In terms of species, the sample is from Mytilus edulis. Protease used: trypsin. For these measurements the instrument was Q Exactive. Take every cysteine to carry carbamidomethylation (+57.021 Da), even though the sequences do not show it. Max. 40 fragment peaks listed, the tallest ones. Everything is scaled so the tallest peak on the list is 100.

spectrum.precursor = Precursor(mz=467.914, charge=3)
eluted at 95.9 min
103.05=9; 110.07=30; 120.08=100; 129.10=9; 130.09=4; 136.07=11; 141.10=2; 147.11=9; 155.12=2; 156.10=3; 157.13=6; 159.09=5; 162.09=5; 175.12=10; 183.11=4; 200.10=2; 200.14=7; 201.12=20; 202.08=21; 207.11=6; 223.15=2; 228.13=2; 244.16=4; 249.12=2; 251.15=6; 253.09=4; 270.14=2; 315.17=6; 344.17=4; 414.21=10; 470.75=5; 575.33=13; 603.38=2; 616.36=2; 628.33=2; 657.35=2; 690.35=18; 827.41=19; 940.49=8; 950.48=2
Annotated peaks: y1 +R at 175.12, y4 +TLW at 575.33, y5 +D at 690.35, y7 +LH at 940.49, y7^2 at 470.75, y2-NH3 at 344.17, a2 at 207.11, int(NL-CO) at 200.14, int(SN) at 202.08, int(LH-CO) at 223.15, int(NL) at 228.13, int(LH) at 251.15, int(HD) at 253.09, int(SNL) at 315.17, H immonium at 110.07, F immonium at 120.08, W immonium at 159.09
ID: FSNLLHDTLWR, 99%
PTMs: none | Chemical formula: C65H96N18O17 | Monoisotopic mass: 1400.7201 Da | Cleavages seen: 4 of 10 | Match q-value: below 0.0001